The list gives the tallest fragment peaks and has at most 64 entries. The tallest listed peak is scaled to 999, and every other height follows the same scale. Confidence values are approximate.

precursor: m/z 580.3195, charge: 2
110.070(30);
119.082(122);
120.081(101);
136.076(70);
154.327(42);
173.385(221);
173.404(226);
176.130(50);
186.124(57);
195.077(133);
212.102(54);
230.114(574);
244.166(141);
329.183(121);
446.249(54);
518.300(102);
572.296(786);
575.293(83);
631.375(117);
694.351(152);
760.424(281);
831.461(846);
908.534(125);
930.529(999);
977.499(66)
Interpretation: TQVAELTIER (prob. 99%)
Modifications: none | Precursor error: -0.0 ppm | Intensity explained: 56% | Backbone bonds with an ion: 5 of 9 | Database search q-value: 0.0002 | From protein: Transcription termination factor Rho (rho, A0A0D8FWA6) | Residues: 410-419 | Termini: one end was not made by the enzyme
Marked peaks: b2-H2O = 212.102, b2 = 230.114, b3 = 329.183, y4 = 518.300, y5 = 631.375, y6 = 760.424, y7 = 831.461, y8 = 930.529

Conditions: This one is from Ferrimicrobium acidiphilum DSM 19497. Experimental condition: run type: fraction series; strain: DSM 19497; material: cells; fraction: basic reverse phase fraction 05. Protease for the digest: trypsin. Data were collected with HCD fragmentation on Orbitrap Fusion.